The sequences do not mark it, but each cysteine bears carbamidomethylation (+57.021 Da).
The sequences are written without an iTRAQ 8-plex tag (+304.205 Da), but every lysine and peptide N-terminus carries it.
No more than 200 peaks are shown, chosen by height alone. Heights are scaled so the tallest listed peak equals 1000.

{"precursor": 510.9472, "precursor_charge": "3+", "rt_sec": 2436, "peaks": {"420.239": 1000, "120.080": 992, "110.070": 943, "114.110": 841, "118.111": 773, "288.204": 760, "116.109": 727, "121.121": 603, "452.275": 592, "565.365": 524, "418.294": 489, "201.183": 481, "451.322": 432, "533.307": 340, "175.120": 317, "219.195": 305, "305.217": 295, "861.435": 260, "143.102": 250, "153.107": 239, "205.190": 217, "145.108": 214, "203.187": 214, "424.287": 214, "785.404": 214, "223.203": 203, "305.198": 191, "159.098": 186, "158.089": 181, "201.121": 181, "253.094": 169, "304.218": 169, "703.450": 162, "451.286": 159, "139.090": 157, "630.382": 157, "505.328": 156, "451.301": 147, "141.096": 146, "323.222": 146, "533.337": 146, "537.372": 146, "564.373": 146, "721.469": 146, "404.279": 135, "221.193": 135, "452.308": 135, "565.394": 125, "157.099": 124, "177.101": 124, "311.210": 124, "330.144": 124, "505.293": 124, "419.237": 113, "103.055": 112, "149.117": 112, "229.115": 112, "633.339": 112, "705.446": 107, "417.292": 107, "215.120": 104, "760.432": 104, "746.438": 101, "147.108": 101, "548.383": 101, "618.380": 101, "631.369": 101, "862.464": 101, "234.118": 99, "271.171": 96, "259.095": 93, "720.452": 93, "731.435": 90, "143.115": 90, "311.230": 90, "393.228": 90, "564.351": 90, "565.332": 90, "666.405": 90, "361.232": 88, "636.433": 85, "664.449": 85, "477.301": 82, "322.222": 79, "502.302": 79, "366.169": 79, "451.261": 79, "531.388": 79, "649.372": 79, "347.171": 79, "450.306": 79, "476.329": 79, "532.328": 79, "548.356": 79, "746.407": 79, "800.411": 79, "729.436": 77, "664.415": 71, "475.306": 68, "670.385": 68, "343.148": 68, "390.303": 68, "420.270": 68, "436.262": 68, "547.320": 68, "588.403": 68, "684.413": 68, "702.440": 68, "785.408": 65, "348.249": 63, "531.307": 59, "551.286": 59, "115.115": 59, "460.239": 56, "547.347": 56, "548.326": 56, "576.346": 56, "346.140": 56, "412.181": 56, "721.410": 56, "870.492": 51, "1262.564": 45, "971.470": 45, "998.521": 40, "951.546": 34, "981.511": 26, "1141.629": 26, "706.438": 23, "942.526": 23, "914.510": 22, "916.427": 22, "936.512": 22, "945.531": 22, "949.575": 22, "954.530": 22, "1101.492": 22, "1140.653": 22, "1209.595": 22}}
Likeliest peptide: DLHDLMVDLR
Match probability: 0.98
Calculated monoisotopic mass: 1529.8179 Da
Precursor mass error: +1.2 ppm
Bond coverage: 8 of 9
Protein match: Coiled-coil domain containing 51 (CCDC51, A0ABI8ALV5)
Position in protein: 282-291
Protein's organism: Felis catus
Measured neutral mass: 1529.820 Da
Order taken from the database: V7-D8
Peak annotations: imm. H 110.070, reporter ion 114.110, reporter ion 115.115, reporter ion 116.109, reporter ion 118.111, reporter ion 121.121, y1-NH3 158.089, y1 175.120, y2-NH3 271.171, y2 288.204, b1 420.239, y4 502.302, a2 505.328, y5 633.339, b3 670.385, y6 746.438, b4 785.404, y7 861.435, y8 998.521

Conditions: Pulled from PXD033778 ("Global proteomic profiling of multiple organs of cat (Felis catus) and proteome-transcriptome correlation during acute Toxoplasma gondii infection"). Sampled organism(s): Felis catus. The sample was digested using trypsin. Note that the instrument was TripleTOF 5600.